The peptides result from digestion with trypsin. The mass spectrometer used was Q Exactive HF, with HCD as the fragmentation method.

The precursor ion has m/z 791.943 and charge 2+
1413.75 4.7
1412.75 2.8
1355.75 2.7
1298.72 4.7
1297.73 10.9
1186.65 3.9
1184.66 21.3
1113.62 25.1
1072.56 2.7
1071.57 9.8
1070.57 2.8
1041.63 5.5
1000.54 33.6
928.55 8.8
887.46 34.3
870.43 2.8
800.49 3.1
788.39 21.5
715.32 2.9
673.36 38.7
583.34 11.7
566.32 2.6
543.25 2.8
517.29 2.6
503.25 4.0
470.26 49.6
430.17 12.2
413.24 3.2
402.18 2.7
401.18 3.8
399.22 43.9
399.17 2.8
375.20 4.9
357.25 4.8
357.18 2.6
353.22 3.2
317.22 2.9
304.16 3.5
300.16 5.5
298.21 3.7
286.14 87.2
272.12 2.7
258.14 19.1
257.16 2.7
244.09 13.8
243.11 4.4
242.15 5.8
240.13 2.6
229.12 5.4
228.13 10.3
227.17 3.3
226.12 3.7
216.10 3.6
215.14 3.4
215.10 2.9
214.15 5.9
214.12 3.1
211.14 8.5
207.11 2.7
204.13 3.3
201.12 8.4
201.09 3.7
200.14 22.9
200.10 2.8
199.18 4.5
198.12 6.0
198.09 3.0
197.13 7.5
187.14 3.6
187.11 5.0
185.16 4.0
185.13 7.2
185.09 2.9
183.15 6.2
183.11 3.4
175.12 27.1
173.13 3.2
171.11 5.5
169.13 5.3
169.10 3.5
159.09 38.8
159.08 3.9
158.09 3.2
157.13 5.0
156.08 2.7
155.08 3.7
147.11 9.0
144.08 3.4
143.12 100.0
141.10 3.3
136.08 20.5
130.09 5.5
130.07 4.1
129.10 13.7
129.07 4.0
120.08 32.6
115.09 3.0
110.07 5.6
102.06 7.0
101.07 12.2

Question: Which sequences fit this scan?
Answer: (cam)-LDLALLVDGLQAER [0.90]

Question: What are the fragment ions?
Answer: immonium Q at 101.07, immonium E at 102.06, a1 at 143.12, internal LA-28 at 157.13, y1-17 at 158.09, b1 at 171.11, y1 at 175.12, internal LA at 185.13, internal VD-28 at 187.11, internal LL-28 at 199.18, internal QA at 200.10, internal AE at 201.09, internal DL-28 at 201.12, internal LQ-28 at 214.15, internal VD at 215.10, internal LL at 227.17, internal DL at 229.12, internal LQ at 242.15, a2 at 258.14, internal VDG at 272.12, b2 at 286.14, internal LAL at 298.21, internal DLA at 300.16, y2 at 304.16, y3 at 375.20, b3 at 399.22, internal DLAL at 413.24, b4 at 470.26, b5 at 583.34, y6 at 673.36, y7 at 788.39, y8-17 at 870.43, y8 at 887.46, y9 at 1000.54, y10 at 1113.62, y11 at 1184.66, y12 at 1297.73

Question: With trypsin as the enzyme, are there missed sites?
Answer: None were missed.

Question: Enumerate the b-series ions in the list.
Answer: b1, b2, b3, b4 and b5.

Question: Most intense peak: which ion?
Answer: m/z 143.12: a1, the first residue (L), charge 1+, minus CO.